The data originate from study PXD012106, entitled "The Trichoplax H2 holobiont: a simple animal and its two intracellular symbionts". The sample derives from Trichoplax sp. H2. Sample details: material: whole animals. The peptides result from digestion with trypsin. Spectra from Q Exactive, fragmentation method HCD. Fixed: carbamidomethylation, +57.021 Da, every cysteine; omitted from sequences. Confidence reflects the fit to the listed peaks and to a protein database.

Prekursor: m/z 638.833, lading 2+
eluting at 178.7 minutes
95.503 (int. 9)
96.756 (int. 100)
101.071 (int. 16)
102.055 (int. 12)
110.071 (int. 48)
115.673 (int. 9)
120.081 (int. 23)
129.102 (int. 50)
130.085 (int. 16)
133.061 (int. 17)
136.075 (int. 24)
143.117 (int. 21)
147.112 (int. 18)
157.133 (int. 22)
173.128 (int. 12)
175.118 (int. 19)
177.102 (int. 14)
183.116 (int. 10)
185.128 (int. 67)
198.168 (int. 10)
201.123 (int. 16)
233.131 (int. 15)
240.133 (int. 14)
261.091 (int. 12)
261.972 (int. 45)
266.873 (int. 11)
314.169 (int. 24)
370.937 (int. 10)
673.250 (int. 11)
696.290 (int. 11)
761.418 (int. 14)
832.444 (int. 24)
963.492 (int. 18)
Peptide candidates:
1. LAEMATDLVASR	90%
Calculated mass: 1275.6493 Da; Source protein: Isobutyryl-CoA dehydrogenase, mitochondrial (TRIADDRAFT_33057, B3SC38); Protein positions: 316-327; Observed mass: 1275.651 Da; Order not shown by the fragments: L1-A2, T6-S11
Identified fragments: 102.055 = E immonium, 157.133 = a2, 175.118 = y1, 185.128 = b2, 314.169 = b3, 761.418 = y7, 832.444 = y8, 963.492 = y9